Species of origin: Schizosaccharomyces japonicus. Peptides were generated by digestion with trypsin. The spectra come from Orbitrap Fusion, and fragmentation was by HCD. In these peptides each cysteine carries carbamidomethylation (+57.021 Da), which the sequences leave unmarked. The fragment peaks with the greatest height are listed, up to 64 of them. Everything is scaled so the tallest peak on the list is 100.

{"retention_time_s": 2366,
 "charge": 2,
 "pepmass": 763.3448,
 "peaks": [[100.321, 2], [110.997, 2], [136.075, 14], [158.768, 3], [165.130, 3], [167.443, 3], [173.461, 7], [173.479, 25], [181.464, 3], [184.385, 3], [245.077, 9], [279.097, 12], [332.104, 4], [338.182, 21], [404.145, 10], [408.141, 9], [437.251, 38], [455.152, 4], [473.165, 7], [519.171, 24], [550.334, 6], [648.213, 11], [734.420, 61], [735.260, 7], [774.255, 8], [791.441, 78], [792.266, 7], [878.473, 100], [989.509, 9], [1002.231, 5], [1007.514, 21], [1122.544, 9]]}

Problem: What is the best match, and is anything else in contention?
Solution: (-17.03)-QEYDESGPSIVYR
Reliability: 99%
Not ruled out: none

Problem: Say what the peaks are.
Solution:
- Imm-Y, 136.075
- DE internal, 245.077
- YD internal, 279.097
- y2, 338.182
- b3, 404.145
- EYD internal, 408.141
- y3, 437.251
- b4, 519.171
- y4, 550.334
- b5, 648.213
- y6, 734.420
- b7-H2O, 774.255
- y7, 791.441
- b7, 792.266
- y8, 878.473
- y9-H2O, 989.509
- y9, 1007.514
- y10, 1122.544

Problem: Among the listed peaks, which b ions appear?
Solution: b3, b4, b5 and b7.

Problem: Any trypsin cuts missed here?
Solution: No, none.

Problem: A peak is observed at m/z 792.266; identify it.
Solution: m/z 792.266, ion b7, the first 7 residues (QEYDESG), charge 1+.

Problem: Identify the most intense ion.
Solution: m/z 878.473 is assigned as y8, that is, the last 8 residues (SGPSIVYR), charge 1+.